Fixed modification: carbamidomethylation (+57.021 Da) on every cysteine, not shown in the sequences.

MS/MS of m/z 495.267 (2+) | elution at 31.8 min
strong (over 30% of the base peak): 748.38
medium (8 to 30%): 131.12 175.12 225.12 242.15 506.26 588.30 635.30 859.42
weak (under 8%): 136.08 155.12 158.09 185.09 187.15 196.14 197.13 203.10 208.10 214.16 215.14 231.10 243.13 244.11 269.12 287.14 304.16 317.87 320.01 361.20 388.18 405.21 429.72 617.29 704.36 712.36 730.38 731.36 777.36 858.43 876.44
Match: LQLETTER
Chance of being right: 0.99
Other possibilities: -
Modified residues: none
Molecular formula: C41H72N12O16
Explained intensity: 82%
Cleavages seen: 7 of 7
Protein: Plectin (Plec, Q9QXS1)
Protein positions: 1604-1611
Organism: Mus musculus
Observed mass: 988.519 Da
Order not shown by the fragments: none
Fragment assignments:
  158.09 y_1-NH3
  175.12 y_1
  185.09 int TT-H2O
  203.10 int TT
  214.16 a_2
  215.14 int LE-CO
  225.12 b_2-NH3
  231.10 int ET
  242.15 b_2
  243.13 int LE
  287.14 y_2-NH3
  304.16 y_2
  388.18 y_3-NH3
  405.21 y_3
  429.72 y_7-H2O++
  506.26 y_4
  617.29 y_5-H2O
  635.30 y_5
  730.38 y_6-H2O
  731.36 y_6-NH3
  748.38 y_6
  858.43 y_7-H2O
  859.42 y_7-NH3
  876.44 y_7

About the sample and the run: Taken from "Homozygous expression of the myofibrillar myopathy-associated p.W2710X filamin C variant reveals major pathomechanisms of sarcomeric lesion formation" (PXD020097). Taxon: Mus musculus. The sample: material: soleus muscle fiber sarcoplasm, laser-microdissected; extract: tryptic digest. Peptides were produced with trypsin as the protease. These spectra were measured on Q Exactive.